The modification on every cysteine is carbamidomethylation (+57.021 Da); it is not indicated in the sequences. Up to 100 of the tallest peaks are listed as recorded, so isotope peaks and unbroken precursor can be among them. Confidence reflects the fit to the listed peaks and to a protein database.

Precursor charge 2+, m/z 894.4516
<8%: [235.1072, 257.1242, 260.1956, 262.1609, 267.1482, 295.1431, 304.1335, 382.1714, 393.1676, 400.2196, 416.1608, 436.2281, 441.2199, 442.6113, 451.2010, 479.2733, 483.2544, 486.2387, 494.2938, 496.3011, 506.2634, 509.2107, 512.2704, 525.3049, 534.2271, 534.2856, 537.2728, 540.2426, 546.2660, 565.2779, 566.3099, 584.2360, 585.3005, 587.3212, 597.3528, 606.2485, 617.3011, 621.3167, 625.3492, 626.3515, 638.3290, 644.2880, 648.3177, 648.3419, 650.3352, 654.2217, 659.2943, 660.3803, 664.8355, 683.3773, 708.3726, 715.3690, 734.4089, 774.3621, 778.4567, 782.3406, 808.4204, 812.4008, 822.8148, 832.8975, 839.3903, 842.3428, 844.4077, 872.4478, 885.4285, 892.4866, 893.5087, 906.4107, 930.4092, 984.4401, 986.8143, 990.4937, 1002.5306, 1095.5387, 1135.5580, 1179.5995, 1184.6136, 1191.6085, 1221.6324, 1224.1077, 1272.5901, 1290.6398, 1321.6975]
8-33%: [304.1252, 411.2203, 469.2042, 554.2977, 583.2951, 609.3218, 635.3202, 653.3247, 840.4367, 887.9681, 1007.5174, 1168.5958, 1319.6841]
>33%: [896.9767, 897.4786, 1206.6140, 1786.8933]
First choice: SSFFIAQDNYNQLLK - 99%
Chemical formula: C82H122N20O25 | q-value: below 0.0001 | From protein: Secretion system C-terminal sorting domain-containing protein (Fjoh_3296, A5FEQ3) | Location: 516-530 | Residues whose order the peaks leave open: S1-F4, Y10-L13, L14-K15
Explained peaks:
- y2, 260.1956
- b3-H2O, 304.1252
- int(SFF), 382.1714
- b4-H2O, 451.2010
- b4, 469.2042
- b6-H2O, 635.3202
- b6, 653.3247
- y6, 778.4567
- prec-H2O 2+, 885.4285
- y7, 892.4866
- y8-NH3, 990.4937
- y8, 1007.5174
- y9, 1135.5580
- y10, 1206.6140
- y11, 1319.6841

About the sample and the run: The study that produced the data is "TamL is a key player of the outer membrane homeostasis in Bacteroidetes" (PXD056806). Organism of origin: Flavobacterium johnsoniae. The sample: medium: CYE medium. Digest: trypsin. Acquisition instrument: timsTOF Pro.